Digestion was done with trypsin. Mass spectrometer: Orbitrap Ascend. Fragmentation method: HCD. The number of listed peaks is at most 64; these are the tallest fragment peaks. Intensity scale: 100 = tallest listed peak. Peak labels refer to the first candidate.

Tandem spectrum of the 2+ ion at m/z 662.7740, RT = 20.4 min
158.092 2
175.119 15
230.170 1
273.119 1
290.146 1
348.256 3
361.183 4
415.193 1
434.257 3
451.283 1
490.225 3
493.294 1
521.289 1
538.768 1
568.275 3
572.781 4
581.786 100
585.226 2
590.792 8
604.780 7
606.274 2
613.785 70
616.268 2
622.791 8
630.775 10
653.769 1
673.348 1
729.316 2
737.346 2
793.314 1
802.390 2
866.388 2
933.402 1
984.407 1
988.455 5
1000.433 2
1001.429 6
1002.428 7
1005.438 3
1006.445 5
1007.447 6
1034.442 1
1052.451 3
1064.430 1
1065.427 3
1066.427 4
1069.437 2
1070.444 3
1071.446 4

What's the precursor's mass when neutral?
1323.533 Da, obtained as 2 × (m/z − 1.00728).

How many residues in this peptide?
Number of residues: 8.

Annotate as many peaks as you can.
613.785 [parent-H3PO4++]; 175.119 [y1]; 630.775 [parent-CH4SO++]; 361.183 [y3]; 434.257 [b1]; 490.225 [y4]; 1052.451 [b7-H3PO4]; 158.092 [y1-NH3]; 737.346 [b4-H3PO4]; 866.388 [b5-H3PO4]; 793.314 [y7-H3PO4]; 521.289 [b2]; 493.294 [a2]; 273.119 [y2-NH3]; 653.769 [parent-H2O++]; 290.146 [y2]

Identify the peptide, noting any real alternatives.
(+304.21)-ESM(+15.99)S(+79.97)EADR
Confidence: 0.95